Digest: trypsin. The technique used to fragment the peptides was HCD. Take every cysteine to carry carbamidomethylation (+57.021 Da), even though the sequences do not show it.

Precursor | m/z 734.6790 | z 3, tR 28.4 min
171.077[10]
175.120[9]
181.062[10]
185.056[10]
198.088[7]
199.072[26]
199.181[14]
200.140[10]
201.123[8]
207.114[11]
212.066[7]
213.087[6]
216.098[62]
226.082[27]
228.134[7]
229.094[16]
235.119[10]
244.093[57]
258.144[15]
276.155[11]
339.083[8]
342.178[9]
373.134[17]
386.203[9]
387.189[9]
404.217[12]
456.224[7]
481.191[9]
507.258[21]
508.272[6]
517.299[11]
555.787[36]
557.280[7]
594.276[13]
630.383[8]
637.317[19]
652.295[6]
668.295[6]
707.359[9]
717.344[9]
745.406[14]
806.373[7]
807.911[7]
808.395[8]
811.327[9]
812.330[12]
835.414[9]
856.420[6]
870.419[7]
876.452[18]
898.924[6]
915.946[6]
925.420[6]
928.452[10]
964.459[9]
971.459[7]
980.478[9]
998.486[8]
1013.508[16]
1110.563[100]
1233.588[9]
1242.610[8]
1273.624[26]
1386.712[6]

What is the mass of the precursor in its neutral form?
By the relation M = (m/z − 1.00728) × 3, M is 2201.015 Da.

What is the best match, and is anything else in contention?
NEETNNNLYPHMDIIQEK, probability 99%

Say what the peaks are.
276.155 is y2 | 404.217 is y3 | 517.299 is y4 | 630.383 is y5 | 745.406 is y6 | 876.452 is y7 | 1013.508 is y8 | 507.258 is y8++ | 1110.563 is y9 | 555.787 is y9++ | 1273.624 is y10 | 637.317 is y10++ | 1386.712 is y11 | 807.911 is y13++ | 244.093 is b2 | 373.134 is b3 | 258.144 is y2-H2O | 386.203 is y3-H2O | 387.189 is y3-NH3 | 856.420 is y14-NH3++ | 971.459 is y16-NH3++ | 226.082 is b2-H2O | 216.098 is a2 | 200.140 is int(NL-CO) | 228.134 is int(NL) | 229.094 is int(NN) | 235.119 is int(PH) | 342.178 is int(NNL) | 456.224 is int(NNNL) | 481.191 is int(PHMD) | 594.276 is int(PHMDI) | 707.359 is int(PHMDII)

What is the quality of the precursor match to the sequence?
Taking 734.6759 as the calculated m/z, the error equals +4.2 ppm.

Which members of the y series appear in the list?
y2, y3, y4, y5, y6, y7, y8, y9, y10, y11 and y13.